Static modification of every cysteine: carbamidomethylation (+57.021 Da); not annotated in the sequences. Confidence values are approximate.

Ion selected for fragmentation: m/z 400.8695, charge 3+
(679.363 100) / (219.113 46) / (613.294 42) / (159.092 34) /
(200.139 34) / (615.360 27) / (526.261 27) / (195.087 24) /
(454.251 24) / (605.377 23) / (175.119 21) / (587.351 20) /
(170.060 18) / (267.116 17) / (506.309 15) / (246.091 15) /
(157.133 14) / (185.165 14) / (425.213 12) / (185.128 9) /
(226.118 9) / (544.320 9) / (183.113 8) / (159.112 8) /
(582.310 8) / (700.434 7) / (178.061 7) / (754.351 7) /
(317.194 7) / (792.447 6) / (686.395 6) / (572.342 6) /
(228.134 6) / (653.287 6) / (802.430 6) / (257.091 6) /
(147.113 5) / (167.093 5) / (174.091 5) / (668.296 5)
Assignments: y1 = 175.119; y3 = 317.194; y4 = 454.251; y5 = 582.310; y6 = 679.363; y7 = 792.447; a2 = 267.116
Leading candidate: YMNLPQHAAR (0.99)
Mods: none; Molecular formula: C52H81N17O14S; Calculated mass: 1199.5870 Da; Share of listed intensity explained: 27%; Bonds covered: 6 of 9; Source protein: Probable isocitrate dehydrogenase [NAD] subunit alpha, mitochondrial (idha-1, Q93714); Position in protein: 309-318; Taxon: Caenorhabditis elegans

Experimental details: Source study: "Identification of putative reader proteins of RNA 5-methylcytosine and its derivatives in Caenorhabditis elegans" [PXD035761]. Taxon: Caenorhabditis elegans. Conditions of this sample: material: whole worm lysate, RNA bait pulldown; time: gravid adult; medium: NGM plates with E. coli HB101. The protease here was trypsin. Acquisition was done on Q Exactive. Charge deconvolution was applied to those fragments whose charge was readable.